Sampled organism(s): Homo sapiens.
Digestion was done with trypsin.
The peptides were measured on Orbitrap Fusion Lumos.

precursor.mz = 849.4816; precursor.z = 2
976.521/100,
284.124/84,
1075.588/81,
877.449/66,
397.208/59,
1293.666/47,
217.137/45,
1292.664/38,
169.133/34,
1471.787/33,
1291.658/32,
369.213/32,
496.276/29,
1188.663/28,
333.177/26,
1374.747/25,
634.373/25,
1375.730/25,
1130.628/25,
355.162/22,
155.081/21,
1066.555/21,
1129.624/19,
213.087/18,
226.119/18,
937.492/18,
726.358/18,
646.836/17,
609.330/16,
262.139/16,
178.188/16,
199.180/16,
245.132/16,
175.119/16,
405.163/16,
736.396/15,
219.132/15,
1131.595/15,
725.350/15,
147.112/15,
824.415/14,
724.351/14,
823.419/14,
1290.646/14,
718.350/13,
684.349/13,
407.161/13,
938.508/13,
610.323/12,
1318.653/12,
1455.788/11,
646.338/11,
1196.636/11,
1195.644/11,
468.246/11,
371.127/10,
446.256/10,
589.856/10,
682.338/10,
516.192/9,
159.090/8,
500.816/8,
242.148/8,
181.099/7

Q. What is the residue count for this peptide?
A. 15 residues in total.

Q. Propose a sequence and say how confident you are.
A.
#1 LLPGEIVVNEVNFVR - very strong

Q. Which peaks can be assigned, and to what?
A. 175.119 -> y1, 199.180 -> a2, 284.124 -> internal PGE, 397.208 -> internal LPGE, 496.276 -> internal PGEIV, 634.373 -> y5, 736.396 -> y13++, 877.449 -> y7, 976.521 -> y8, 1075.588 -> y9, 1188.663 -> y10, 1374.747 -> y12, 1471.787 -> y13

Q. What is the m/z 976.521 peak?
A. m/z 976.521 represents y8, namely the last 8 residues (VNEVNFVR), charge 1+.

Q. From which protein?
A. Myotubularin-related protein 10 (MTMR10, Q9NXD2), residues 38 to 52.

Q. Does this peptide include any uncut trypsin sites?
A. None were missed.